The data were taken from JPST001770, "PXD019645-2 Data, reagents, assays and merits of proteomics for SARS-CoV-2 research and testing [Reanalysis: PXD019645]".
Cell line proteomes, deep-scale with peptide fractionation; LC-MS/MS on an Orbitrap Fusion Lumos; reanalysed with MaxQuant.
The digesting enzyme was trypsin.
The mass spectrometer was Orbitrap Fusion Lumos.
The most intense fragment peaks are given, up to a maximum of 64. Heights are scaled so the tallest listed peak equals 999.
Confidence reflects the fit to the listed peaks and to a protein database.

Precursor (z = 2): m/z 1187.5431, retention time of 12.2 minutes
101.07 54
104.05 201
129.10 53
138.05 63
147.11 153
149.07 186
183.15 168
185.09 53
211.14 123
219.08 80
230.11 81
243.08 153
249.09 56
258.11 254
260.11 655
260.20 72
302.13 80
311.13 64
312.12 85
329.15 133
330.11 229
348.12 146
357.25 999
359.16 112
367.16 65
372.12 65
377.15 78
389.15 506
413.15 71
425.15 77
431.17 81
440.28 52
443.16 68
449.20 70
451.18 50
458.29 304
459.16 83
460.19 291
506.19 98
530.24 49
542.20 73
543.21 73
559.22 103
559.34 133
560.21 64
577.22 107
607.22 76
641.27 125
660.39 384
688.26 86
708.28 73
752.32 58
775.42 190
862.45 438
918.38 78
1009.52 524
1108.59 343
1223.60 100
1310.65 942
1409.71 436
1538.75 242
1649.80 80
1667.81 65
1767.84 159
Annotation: 147.11 = y1 +K, 260.20 = y2 +I, 357.25 = y3 +P, 458.29 = y4 +T, 559.34 = y5 +T, 660.39 = y6 +T, 775.42 = y7 +D, 862.45 = y8 +S, 1009.52 = y9 +F, 1108.59 = y10 +V, 1223.60 = y11 +D, 1310.65 = y12 +S, 1409.71 = y13 +V, 1538.75 = y14 +E, 1767.84 = y16 +TQ, 260.11 = b2 +MQ, 389.15 = b3 +E, 460.19 = b4 +A, 607.22 = b5 +M[Oxidation], 708.28 = b6 +T, 129.10 = y1-H2O, 440.28 = y4-H2O, 1649.80 = y15-NH3, 243.08 = b2-NH3, 372.12 = b3-NH3, 443.16 = b4-NH3, 183.15 = internal-PI-CO, 211.14 = internal-PI, 219.08 = internal-AM[Oxidation], 230.11 = internal-TQ, 249.09 = internal-M[Oxidation]T, 258.11 = internal-QE, 302.13 = internal-VSD, 311.13 = internal-QEA-H2O, 329.15 = internal-QEA, 330.11 = internal-EAM[Oxidation]-H2O, 348.12 = internal-EAM[Oxidation], 359.16 = internal-TQE, 377.15 = internal-M[Oxidation]TQ, 449.20 = internal-SDVF, 451.18 = internal-FSDT, 506.19 = internal-M[Oxidation]TQE, 101.07 = Q immonium, 104.05 = M immonium
Top hit: MQEAM[Oxidation]TQEVSDVFSDTTTPIK
Estimated confidence: almost certain
Alternatives: none
Modified residues: oxidation on M5; Chemical formula: C99H160N24O39S2; Error: +0.0 ppm; Share of listed intensity explained: 85%; Cleavages seen: 19 of 20; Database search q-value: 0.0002; Precursor neutral mass: 2373.072 Da; Residues the ladder does not order: M1-Q2